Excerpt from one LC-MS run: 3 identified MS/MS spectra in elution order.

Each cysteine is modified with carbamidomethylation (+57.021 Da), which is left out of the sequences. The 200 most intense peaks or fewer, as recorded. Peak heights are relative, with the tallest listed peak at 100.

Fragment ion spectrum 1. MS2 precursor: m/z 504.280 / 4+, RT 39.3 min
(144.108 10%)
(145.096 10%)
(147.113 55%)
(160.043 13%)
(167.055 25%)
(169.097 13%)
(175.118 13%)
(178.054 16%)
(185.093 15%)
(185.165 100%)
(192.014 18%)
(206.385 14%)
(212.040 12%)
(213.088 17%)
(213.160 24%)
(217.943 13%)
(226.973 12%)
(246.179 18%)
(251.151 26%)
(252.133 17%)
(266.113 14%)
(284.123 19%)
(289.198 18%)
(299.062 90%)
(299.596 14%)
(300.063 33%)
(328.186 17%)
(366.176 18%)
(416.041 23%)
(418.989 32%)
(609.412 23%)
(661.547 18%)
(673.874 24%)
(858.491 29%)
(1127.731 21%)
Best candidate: VIDPATATGVDLHDIHIVK
Conf.: probable, 90%
Alternative assignments: none found
Modified residues: none | Share of listed intensity explained: 36% | Bonds covered: 6 of 18 | Observed mass: 2013.091 Da
Ion assignments: 147.113: y1 | 185.165: a2 | 213.160: b2 | 246.179: y2 | 284.123: int. DPA | 328.186: b3 | 366.176: int. DLH | 609.412: y5 | 673.874: y12++

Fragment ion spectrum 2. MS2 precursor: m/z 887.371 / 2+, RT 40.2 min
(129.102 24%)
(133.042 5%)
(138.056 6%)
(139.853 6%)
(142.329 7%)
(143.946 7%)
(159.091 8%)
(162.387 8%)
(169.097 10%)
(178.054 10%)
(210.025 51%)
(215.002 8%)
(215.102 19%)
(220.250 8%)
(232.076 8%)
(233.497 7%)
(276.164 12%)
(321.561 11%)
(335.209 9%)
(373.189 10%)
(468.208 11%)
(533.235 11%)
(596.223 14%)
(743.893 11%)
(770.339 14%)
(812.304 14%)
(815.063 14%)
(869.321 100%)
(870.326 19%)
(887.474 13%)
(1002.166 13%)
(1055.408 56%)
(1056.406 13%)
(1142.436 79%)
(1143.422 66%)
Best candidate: VDVGNFSWGSECCTR
Conf.: confident, 99%
Alternative assignments: none found
Modified residues: only the fixed ones | Share of listed intensity explained: 51% | Bonds covered: 7 of 14 | Observed mass: 1772.727 Da
Ion assignments: 133.042: imm(C(cam)) | 159.091: imm(W) | 215.102: b2 | 276.164: y2 | 468.208: b5-NH3 | 596.223: y4 | 812.304: y6 | 869.321: y7 | 870.326: y7 iso1 | 1055.408: y8 | 1056.406: y8 iso1 | 1142.436: y9

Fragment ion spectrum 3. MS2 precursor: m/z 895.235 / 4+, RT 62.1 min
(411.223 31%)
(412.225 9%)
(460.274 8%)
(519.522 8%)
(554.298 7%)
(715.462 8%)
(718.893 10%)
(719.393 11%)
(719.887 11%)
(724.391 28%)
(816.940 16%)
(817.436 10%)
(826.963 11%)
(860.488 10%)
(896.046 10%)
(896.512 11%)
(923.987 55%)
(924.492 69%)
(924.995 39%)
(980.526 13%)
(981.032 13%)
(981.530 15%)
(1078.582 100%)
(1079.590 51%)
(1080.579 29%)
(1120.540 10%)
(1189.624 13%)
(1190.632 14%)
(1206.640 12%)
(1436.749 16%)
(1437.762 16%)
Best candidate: ISSFKDKEISTSLPVVDLIDAIQPGSISYDLVK
Conf.: probable, 90%
Alternative assignments: none found
Modified residues: none | Share of listed intensity explained: 76% | Bonds covered: 8 of 32 | Observed mass: 3576.911 Da
Ion assignments: 411.223: int. PVVD | 412.225: int. PVVD iso1 | 718.893: b13++ | 719.393: b13++ iso1 | 724.391: y6 | 816.940: b15++ | 817.436: b15++ iso1 | 923.987: b17++ | 924.492: y8 | 980.526: b18++ | 981.032: b18++ iso1 | 981.530: b18++ iso2 | 1078.582: y10 | 1079.590: y10 iso1 | 1189.624: y11-NH3 | 1190.632: y11-NH3 iso1 | 1206.640: y11 | 1436.749: b13 | 1437.762: b13 iso1

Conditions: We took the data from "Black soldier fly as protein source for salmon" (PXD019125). Species: Salmo salar. The study tested how diets with graded levels of black soldier fly larvae meal or paste, replacing part of the protein of a fishmeal and plant protein control diet, affect gut health, immune response and the skin mucus proteome of pre-smolt Atlantic salmon. Seven diets (two controls, three larvae meal levels, two larvae paste levels) were fed to triplicate tanks for seven weeks, and skin mucus from three fish per diet was analysed by label-free proteomics. Conditions of this sample: material: skin mucus; time: 7 weeks of feeding. For digestion, trypsin was used. Recorded with HCD fragmentation (instrument: Q Exactive).